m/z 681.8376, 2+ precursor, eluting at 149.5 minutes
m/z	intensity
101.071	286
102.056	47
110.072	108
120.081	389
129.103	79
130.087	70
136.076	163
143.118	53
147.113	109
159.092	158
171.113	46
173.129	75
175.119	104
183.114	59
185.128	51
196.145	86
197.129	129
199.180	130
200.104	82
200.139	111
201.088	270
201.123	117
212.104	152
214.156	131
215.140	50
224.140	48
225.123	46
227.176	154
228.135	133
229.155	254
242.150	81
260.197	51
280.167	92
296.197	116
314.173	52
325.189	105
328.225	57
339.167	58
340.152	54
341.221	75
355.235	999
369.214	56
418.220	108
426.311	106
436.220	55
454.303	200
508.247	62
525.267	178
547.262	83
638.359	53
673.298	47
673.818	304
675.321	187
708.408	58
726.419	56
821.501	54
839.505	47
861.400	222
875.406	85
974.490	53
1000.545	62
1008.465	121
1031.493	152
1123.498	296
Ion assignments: 508.247 is b_5 | 875.406 is b_8 | 974.490 is b_9 | 1031.493 is b_10 | 201.088 is y_2-H2O | 314.173 is y_3-H2O | 101.071 is a_2 | 102.056 is immonium E | 110.072 is immonium H | 120.081 is immonium F | 136.076 is immonium Y
Shortlist:
  GAHELFGYVGIEA [60%]

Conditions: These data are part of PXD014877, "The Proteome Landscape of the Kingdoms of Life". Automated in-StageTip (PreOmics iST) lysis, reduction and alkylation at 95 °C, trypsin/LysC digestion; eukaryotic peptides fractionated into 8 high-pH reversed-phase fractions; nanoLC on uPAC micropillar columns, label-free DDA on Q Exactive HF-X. Experimental condition: organism: Gallus gallus; fraction: high-pH fraction 7. Digestion was done with trypsin. Precursor fragmentation: HCD.